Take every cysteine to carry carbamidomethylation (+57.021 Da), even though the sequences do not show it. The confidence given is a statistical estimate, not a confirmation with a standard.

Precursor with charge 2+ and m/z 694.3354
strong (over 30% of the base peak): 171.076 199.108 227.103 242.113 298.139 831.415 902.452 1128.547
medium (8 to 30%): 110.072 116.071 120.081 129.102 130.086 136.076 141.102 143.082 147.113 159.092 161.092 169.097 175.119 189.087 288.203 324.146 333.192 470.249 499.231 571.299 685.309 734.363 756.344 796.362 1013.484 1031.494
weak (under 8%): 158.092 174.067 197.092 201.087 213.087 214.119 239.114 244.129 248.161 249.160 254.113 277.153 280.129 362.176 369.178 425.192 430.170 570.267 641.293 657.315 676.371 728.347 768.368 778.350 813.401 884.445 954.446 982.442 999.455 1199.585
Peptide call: STAPEAPYTHWK
Match confidence: 99%
Runners-up: none found
Calculated monoisotopic mass: 1386.6568 Da
Error: -0.4 ppm
Backbone bonds with an ion: 10 of 11
Precursor neutral mass: 1386.656 Da
Peptide ends: one end was not made by the enzyme
Ion assignments: 110.072 is imm. H; 129.102 is y1-H2O; 130.086 is y1-NH3; 136.076 is imm. Y; 141.102 is internal-AP-CO; 147.113 is y1; 159.092 is imm. W; 161.092 is a2; 169.097 is internal-AP; 171.076 is b2-H2O; 189.087 is b2; 199.108 is internal-PE-CO; 201.087 is internal-EA; 227.103 is internal-PE; 239.114 is internal-TH; 242.113 is b3-H2O; 280.129 is internal-APE-H2O; 298.139 is internal-APE; 324.146 is internal-HW; 333.192 is y2; 369.178 is internal-APEA; 425.192 is internal-THW; 470.249 is y3; 499.231 is internal-PYTH; 571.299 is y4; 685.309 is internal-PYTHW; 734.363 is y5; 813.401 is y6-H2O; 831.415 is y6; 884.445 is y7-H2O; 902.452 is y7; 1013.484 is y8-H2O; 1031.494 is y8; 1128.547 is y9; 1199.585 is y10

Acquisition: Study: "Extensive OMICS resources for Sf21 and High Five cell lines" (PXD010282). Organisms in this study: Spodoptera frugiperda and Trichoplusia ni. Sample details: strain: Sf21; material: cells; extract: tryptic peptides, high pH reversed-phase prefractionated; method: MaxQuant Andromeda peak list, HCD FTMS. Protein cleavage by trypsin. Peaks come from MaxQuant's processed lists, in which most multiply charged fragments are given as 1+.